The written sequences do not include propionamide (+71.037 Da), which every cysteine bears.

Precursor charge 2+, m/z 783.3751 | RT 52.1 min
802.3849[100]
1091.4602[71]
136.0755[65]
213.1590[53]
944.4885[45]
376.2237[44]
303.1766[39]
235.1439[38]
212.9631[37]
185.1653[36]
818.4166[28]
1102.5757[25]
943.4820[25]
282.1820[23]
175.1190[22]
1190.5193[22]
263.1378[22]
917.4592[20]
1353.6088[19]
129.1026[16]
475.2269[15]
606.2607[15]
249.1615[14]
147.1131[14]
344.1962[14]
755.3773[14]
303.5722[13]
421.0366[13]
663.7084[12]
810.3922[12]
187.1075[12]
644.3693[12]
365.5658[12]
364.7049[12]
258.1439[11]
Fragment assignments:
- 136.0755: Y immonium
- 175.1190: y1
- 185.1653: a2
- 213.1590: b2
- 235.1439: int(VY-CO)
- 263.1378: int(VY)
- 303.1766: y2
- 376.2237: b3
- 475.2269: y4
- 606.2607: y5
- 802.3849: y7
- 1091.4602: y9
- 1190.5193: y10
- 1353.6088: y11
Peptide call: LVYVCDPVMGDQR (high, 99%)
Theoretical neutral mass: 1564.7378 Da; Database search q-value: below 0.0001; Source protein: Pyridoxal kinase (PDXK, Q0II59); Protein's organism: Bos taurus; Order not shown by the fragments: L1-V2, C5-D6, P7-V8, G10-D11

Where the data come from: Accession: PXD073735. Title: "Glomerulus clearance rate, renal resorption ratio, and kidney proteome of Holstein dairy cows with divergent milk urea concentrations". Taxon: Bos taurus. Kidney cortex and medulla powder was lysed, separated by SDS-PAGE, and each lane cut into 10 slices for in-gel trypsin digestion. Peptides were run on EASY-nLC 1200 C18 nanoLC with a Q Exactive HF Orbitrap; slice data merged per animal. Sample conditions: strain: German Holstein; material: kidney cortex and medulla; medium: total mixed ration, 15% crude protein. The proteins were cleaved with trypsin. Spectrometer: Q Exactive HF.